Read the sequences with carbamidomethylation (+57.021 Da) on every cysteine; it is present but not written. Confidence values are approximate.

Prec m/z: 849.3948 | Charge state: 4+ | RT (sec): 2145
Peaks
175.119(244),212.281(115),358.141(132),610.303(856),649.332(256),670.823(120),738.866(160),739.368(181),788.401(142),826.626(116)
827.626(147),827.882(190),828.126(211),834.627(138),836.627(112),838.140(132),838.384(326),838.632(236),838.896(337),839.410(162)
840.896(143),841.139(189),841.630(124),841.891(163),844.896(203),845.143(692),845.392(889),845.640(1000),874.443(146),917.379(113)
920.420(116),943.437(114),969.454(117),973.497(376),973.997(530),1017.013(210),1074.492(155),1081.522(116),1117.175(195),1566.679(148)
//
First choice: (+42.01)-MTTDEGAKNNEESPTATVAEQGEDITSKKDR
Estimated probability: 90%
Not ruled out: none
PTMs: acetylation on the N-terminus; Calculated monoisotopic mass: 3393.5478 Da; Bond coverage: 8 of 30; Neutral mass: 3393.550 Da; Stretches of unproven order: T2-E11, P14-T15, A16-T17, A19-D30
What each peak is: 175.119 = y1, 738.866 = y13^2, 788.401 = y14^2, 874.443 = y16^2, 973.497 = y18^2, 649.332 = y18^3, 1017.013 = y19^2, 1081.522 = y20^2, 1074.492 = y30^3, 358.141 = b3-H2O, 844.896 = p-H2O^4, 845.143 = p-NH3^4, 739.368 = y13^2 iso1, 845.392 = p-NH3^4 iso1, 845.640 = p-NH3^4 iso2, 973.997 = y18^2 iso1

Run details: Sample: Homo sapiens. Digestion: trypsin. Which fragmentation method? HCD.